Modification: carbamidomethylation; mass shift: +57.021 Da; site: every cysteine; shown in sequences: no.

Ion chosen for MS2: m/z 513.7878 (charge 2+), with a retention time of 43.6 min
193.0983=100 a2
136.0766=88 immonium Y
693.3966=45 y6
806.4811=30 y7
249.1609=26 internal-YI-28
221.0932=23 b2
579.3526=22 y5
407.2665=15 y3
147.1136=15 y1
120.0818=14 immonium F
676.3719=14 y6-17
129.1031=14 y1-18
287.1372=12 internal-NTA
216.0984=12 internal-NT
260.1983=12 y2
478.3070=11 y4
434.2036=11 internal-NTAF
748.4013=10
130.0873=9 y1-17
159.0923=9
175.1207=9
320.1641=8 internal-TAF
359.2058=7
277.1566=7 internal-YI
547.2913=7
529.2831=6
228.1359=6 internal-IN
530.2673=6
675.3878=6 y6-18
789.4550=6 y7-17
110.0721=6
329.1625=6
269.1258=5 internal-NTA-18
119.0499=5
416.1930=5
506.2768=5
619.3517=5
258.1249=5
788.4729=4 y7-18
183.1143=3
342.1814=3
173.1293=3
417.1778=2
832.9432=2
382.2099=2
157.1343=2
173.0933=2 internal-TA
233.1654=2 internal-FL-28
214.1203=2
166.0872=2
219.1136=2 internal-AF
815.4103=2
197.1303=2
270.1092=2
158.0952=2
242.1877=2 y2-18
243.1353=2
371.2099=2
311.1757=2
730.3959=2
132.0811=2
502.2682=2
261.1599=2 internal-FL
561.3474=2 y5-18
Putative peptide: GYINTAFLK
Reliability: very high, 99%
PTMs: none
Explained intensity: 80%
Precursor neutral mass: 1025.561 Da

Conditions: Taxon: Homo sapiens. MS2 fragmentation method: HCD.